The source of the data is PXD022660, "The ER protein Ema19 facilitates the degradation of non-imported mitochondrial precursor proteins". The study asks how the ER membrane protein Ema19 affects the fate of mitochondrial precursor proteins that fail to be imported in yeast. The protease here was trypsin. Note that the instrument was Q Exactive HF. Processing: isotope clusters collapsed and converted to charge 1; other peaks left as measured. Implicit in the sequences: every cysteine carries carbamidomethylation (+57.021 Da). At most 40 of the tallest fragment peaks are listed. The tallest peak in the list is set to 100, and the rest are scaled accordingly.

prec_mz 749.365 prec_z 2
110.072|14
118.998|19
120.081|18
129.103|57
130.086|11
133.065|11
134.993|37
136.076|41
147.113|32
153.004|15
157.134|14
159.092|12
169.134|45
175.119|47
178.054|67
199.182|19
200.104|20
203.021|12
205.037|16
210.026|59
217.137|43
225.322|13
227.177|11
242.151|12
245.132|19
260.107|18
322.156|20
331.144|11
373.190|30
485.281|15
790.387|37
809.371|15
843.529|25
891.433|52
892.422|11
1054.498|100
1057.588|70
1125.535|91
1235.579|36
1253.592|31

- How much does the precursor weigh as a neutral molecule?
  The expression (m/z − 1.00728) × 2 evaluates to 1496.715 Da.

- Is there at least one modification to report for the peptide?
  No modifications to list.

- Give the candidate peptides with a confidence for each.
  LMQAYTNEQMLR (99%)

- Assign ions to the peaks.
  175.119	y1
790.387	y6
891.433	y7
1054.498	y8
1125.535	y9
1253.592	y10
245.132	b2
373.190	b3
1235.579	y10-H2O
217.137	a2
200.104	int QA
260.107	int MQ
331.144	int MQA
136.076	Y immonium

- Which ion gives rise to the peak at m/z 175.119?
  At m/z 175.119: y1, corresponding to the last residue (R), charge 1+.

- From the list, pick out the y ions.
  y1, y6, y7, y8, y9 and y10.

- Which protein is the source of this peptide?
  Putative zinc metalloproteinase YIL108W (YIL108W, P40483, Saccharomyces cerevisiae), residues 137 to 148.